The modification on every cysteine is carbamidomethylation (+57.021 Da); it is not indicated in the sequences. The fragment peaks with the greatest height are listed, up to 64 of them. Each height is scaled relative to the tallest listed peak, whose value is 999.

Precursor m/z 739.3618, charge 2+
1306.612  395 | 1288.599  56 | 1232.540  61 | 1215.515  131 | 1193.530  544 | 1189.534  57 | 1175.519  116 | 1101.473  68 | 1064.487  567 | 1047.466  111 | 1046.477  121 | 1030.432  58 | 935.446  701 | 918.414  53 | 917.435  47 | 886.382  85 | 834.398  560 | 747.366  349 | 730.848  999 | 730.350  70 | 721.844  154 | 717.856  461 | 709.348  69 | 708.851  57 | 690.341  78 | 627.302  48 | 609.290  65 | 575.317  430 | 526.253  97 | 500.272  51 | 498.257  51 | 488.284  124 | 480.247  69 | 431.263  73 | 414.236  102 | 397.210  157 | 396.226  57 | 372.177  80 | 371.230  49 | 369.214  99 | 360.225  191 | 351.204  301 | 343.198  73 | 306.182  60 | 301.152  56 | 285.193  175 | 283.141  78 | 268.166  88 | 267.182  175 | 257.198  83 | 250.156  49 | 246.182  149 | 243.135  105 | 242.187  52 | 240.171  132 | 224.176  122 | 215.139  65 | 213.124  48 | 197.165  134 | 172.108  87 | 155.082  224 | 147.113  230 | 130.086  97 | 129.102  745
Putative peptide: [Carbamyl]-KLEETSGDSGANVK - 90%
Modified residues: carbamylation on the N-terminus; Error: +2.3 ppm; Residues whose order the peaks leave open: none
Peak annotations: 129.102 y1-H2O | 130.086 y1-NH3 | 147.113 y1 | 172.108 b1 | 215.139 int LE-CO | 243.135 int LE | 246.182 y2 | 257.198 a2 | 267.182 b2-H2O | 268.166 b2-NH3 | 285.193 b2 | 343.198 y3-NH3 | 360.225 y3 | 372.177 int LEE | 396.226 b3-H2O | 397.210 b3-NH3 | 414.236 b3 | 431.263 y4 | 488.284 y5 | 526.253 b4-NH3 | 575.317 y6 | 627.302 b5-NH3 | 690.341 y7 | 730.350 precursor-H2O^2 | 730.848 precursor-NH3^2 | 747.366 y8 | 834.398 y9 | 886.382 b8-NH3 | 917.435 y10-H2O | 918.414 y10-NH3 | 935.446 y10 | 1030.432 b10-NH3 | 1046.477 y11-H2O | 1047.466 b10 | 1064.487 y11 | 1101.473 b11-NH3 | 1175.519 y12-H2O | 1193.530 y12 | 1215.515 b12-NH3 | 1232.540 b12 | 1288.599 y13-H2O | 1306.612 y13

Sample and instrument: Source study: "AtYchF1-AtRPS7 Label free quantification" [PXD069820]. Species: Arabidopsis thaliana. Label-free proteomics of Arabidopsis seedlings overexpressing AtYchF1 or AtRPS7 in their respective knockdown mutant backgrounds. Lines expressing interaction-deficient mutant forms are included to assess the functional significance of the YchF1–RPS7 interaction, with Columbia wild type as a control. The sample: material: whole seedlings; time: 11 days old. Digestion: trypsin. Fragmentation was carried out by HCD, with Orbitrap Fusion Lumos as the instrument.